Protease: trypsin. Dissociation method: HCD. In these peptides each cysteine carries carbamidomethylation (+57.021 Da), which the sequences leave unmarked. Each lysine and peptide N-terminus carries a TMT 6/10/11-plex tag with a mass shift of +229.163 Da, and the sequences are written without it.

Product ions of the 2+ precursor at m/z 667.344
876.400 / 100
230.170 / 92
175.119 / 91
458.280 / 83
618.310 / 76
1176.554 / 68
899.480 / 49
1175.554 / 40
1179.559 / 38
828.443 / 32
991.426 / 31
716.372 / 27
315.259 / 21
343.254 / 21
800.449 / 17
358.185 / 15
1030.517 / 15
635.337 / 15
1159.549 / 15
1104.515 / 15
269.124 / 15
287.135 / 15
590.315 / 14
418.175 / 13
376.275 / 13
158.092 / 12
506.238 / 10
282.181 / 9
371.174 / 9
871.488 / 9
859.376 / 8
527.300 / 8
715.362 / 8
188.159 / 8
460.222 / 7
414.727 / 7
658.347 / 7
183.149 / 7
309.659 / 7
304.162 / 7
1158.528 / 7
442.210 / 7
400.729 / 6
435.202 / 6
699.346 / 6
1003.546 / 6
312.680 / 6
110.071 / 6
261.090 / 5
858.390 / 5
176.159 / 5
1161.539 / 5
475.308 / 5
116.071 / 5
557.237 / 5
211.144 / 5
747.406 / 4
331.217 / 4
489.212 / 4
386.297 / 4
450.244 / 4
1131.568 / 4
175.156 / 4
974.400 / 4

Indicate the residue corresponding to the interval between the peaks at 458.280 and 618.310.
The gap comes to 160.030. The residue that fits is cysteine (C) with carbamidomethylation, residue mass 160.031.

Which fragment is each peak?
158.092 y1-NH3 | 175.119 y1 | 183.149 internal PL-CO | 211.144 internal PL | 230.170 whole tag | 261.090 internal ME | 282.181 internal PLA | 287.135 y2-NH3 | 304.162 y2 | 315.259 a1 | 343.254 b1 | 371.174 internal CPL | 418.175 y3-NH3 | 435.202 y3 | 442.210 internal CPLA | 458.280 b2 | 489.212 y4-NH3 | 506.238 y4 | 590.315 a3 | 618.310 b3 | 658.347 p-H2O++ | 699.346 y6-NH3 | 715.362 b4 | 716.372 y6 | 800.449 a5 | 828.443 b5 | 858.390 y7-H2O | 859.376 y7-NH3 | 871.488 a6 | 876.400 y7 | 899.480 b6 | 974.400 y8-NH3 | 991.426 y8 | 1030.517 b7 | 1131.568 a8 | 1159.549 b8

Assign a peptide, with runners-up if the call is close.
LDCPLAMER 99%

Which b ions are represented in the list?
b1, b2, b3, b4, b5, b6, b7 and b8.

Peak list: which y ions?
y1, y2, y3, y4, y6, y7 and y8.